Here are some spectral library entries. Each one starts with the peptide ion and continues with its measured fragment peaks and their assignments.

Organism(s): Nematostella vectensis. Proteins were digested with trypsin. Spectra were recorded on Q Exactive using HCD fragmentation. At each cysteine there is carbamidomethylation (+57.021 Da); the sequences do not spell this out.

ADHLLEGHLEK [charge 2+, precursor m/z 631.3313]
97.936 7
110.072 75 Imm-H
126.032 10
126.055 9
127.039 9
129.102 41 y1-H2O
130.086 12 y1-NH3
138.055 19
140.047 44
143.117 8
147.113 21 y1
156.077 12
168.065 15
171.113 13
173.128 8
175.119 17
223.037 12
223.155 10 int(HL-CO)
240.134 9
251.151 24 int(HL)
252.063 64
253.093 10 int(DH)
258.144 22 y2-H2O
266.079 58
270.073 8
276.155 17 y2
284.089 31
285.134 10
288.204 15
306.120 34 b3-H2O
324.130 100 b3
389.240 11 y3
409.221 18 a4
419.201 10 b4-H2O
423.215 8
437.214 59 b4
446.140 7
453.227 7
465.242 7
493.756 8 b9²⁺
494.244 7
500.282 9
522.302 7 a5
538.298 56 y9²⁺
546.259 12
550.301 24 b5
558.275 17 b10²⁺
581.778 11
583.319 18 y5
591.815 9
596.308 8
601.327 8
602.331 8
622.318 28 precursor-H2O²⁺
667.338 9
679.345 16 b6
703.382 11
712.359 24 y6
768.390 13
825.444 62 y7
833.418 10
873.425 11 b8
905.442 8
938.532 30 y8
Posterior probability: 0.99

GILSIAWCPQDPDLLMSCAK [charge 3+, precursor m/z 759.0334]
159.092 29 Imm-W
169.134 12
171.112 31 b2
173.129 12
183.113 13
185.092 12 int(DP-CO)
186.124 7
201.123 35 y2-NH3
213.087 33 int(DP)
214.119 10
217.136 12
218.150 12 y2
226.118 27 int(PQ)
227.176 11 int(IL)
228.134 55
229.118 23 int(DL)
239.175 12
244.092 11 int(QD)
246.181 13
258.124 18 int(AW)
262.119 14
284.197 20 b3
311.171 14
326.171 18 int(PDL)
327.204 24
341.146 56 int(PQD)
347.116 14 int(WC)
353.218 42 b4-H2O
371.228 14 b4
378.180 16 y3
386.151 11 int(CPQ)
391.208 30
418.154 26 int(AWC)
424.257 21
430.231 14
465.211 44 y4
466.303 14 b5-H2O
497.251 12
501.177 38 int(CPQD)
517.755 25 y9²⁺
553.227 13 int(PQDPD)
567.362 12
596.249 59 y5
610.329 16
632.378 44
687.823 25 y12²⁺
709.334 51 y6
717.376 14
740.394 11
748.391 7
767.838 23 y13²⁺
818.453 12
822.423 26 y7
865.527 14
936.564 12
937.453 19 y8
943.544 13
968.473 14
1034.498 100 y9
1062.577 57
1149.531 28 y10
1192.611 12
1251.592 15
1374.646 44 y12
Posterior probability: 0.99

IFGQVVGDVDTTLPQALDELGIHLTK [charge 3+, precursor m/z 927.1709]
199.145 14 int(VV)
202.082 7
226.119 18 int(PQ)
227.102 4
233.164 32 a2
243.109 4
244.165 10
261.159 19 b2
266.079 8
270.181 15
285.155 13 int(GQV)
297.155 10 int(PQA)
298.140 9
333.155 17 int(FGQ)
335.207 9
361.245 8 y3
432.224 16 int(FGQV)
446.239 14 b4
498.304 16 y4
500.285 9
517.312 4 a5
525.267 9 int(PQALD)
531.291 7
545.306 10 b5
644.377 9 b6
666.309 7
668.414 16 y6
684.323 10
702.330 8
717.901 29 y13²⁺
720.334 9
781.490 8 y7
801.395 7
816.427 4 b8
819.395 4
910.528 10 y8
915.472 7
974.000 10
1017.749 7
1025.566 18 y9
1026.555 12
1063.526 9
1068.558 11 y20²⁺
1069.046 18
1072.075 7
1105.606 4
1106.607 8
1118.096 9 y21²⁺
1138.646 11 y10
1139.626 9
1164.628 7
1187.643 8
1196.598 7
1209.689 16 y11
1210.673 9
1253.683 10
1277.195 6
1277.668 11
1341.669 6
1434.794 100 y13
1468.746 7
1469.757 9
1547.868 9 y14
1648.874 4
Posterior probability: 0.99